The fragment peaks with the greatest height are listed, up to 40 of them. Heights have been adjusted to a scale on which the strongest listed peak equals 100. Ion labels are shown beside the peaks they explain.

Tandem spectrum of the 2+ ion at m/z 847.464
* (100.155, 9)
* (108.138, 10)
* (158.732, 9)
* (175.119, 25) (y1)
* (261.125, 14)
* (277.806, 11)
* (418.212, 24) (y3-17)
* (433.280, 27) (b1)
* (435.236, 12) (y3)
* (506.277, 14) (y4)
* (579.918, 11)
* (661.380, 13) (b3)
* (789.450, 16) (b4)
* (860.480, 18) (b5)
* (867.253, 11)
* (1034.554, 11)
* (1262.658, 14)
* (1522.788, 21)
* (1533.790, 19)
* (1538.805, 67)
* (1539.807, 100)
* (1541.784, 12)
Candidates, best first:
- (tmtpro)-QVEQAVQTAPYR - 0.99
Mods: a TMTpro tag on the N-terminus
Matched intensity: 32%
Protein match: Protein bassoon (Bsn, O88737)
Position in protein: 1781-1792
Measured neutral mass: 1692.913 Da
Order taken from the database: V2-E3, V6-T8, P10-Y11

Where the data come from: The specimen is from Mus musculus. Conditions of this sample: material: medial prefrontal cortex. Peptides were generated by digestion with trypsin. Note that the instrument was Orbitrap Fusion Lumos.